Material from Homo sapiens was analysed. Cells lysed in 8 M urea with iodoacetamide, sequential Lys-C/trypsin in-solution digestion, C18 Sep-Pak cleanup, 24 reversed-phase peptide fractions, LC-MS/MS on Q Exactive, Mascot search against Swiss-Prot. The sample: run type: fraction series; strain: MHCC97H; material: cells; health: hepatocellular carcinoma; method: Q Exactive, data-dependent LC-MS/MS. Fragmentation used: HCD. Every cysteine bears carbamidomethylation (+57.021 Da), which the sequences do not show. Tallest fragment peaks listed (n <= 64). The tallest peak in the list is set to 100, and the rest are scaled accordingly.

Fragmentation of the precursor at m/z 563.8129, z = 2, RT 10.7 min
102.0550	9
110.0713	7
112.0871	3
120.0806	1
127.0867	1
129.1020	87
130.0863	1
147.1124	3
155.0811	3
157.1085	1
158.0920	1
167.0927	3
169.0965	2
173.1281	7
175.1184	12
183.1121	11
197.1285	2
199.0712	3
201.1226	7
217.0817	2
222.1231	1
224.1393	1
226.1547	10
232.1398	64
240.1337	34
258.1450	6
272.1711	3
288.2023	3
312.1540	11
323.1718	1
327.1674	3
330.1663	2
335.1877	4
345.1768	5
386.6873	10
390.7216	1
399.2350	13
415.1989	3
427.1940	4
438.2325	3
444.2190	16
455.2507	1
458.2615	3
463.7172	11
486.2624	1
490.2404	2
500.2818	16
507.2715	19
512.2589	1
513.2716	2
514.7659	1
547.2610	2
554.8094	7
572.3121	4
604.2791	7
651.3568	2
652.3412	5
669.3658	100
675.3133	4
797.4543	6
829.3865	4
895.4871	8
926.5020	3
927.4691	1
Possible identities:
#1 LSEKPKPN(+0.98)GR (prob. 0.99)
Modifications: deamidation on N8
Elemental formula: C48H83N15O16
Calculated monoisotopic mass: 1125.6142 Da
Explained intensity: 67%
Cleavages seen: 8 of 9
Protein match: Protein LYRIC (MTDH, Q86UE4)
Residues: 122-131
Taxon: Homo sapiens
What each peak is:
| m/z | ion |
|---|---|
| 175.1184 | y(1) +R |
| 232.1398 | y(2) +G |
| 444.2190 | y(4) +PN(+0.98) |
| 572.3121 | y(5) +K |
| 669.3658 | y(6) +P |
| 335.1877 | y(6)(2+) |
| 797.4543 | y(7) +K |
| 399.2350 | y(7)(2+) |
| 926.5020 | y(8) +E |
| 507.2715 | y(9)(2+) +S |
| 201.1226 | b(2) +LS |
| 330.1663 | b(3) +E |
| 458.2615 | b(4) +K |
| 895.4871 | b(8) |
| 157.1085 | y(1)-H2O |
| 158.0920 | y(1)-NH3 |
| 427.1940 | y(4)-NH3 |
| 652.3412 | y(6)-NH3 |
| 390.7216 | y(7)-NH3(2+) |
| 183.1121 | b(2)-H2O |
| 312.1540 | b(3)-H2O |
| 173.1281 | a(2) |
| 554.8094 | precursor-H2O(2+) |
| 199.0712 | int. SE-H2O |
| 217.0817 | int. SE |
| 226.1547 | int. KP |
| 240.1337 | int. EK-H2O |
| 258.1450 | int. EK |
| 327.1674 | int. SEK-H2O |
| 345.1768 | int. SEK |
| 438.2325 | int. PKPN(+0.98) |
| 102.0550 | immonium E |
| 112.0871 | immonium R-NH3 |